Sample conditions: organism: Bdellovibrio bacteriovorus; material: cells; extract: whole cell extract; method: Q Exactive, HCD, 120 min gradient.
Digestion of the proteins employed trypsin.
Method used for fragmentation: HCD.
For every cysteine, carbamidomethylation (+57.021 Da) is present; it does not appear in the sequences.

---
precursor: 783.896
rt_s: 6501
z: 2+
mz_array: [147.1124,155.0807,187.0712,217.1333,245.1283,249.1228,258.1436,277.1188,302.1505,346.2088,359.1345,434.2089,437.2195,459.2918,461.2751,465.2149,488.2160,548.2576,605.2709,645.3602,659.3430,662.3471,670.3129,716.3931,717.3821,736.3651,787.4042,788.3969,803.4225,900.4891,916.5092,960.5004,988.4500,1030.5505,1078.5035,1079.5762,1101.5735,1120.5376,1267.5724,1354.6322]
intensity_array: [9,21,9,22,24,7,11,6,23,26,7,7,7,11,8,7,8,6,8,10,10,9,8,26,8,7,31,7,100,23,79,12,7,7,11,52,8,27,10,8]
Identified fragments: y1 147.11, y3 346.21, y4 459.29, y6 645.36, y7 716.39, y8 803.42, y9 916.51, y10 1079.58, y12++ 662.35, b2 187.07, b5 488.22, y2-NH3 258.14, internal GP 155.08, internal PF-CO 217.13, internal PF 245.13, internal GPF 302.15, internal GPFY 465.21
Suggested sequence: GEGPFYLSAGEIAQK
Est. probability: 99%
PTMs: none
Monoisotopic mass: 1565.7726 Da
Matched intensity: 65%
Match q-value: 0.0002
Observed mass: 1565.777 Da
Order not fixed by the main ion series: G1-E2, P4-F5, G10-E11, A13-Q14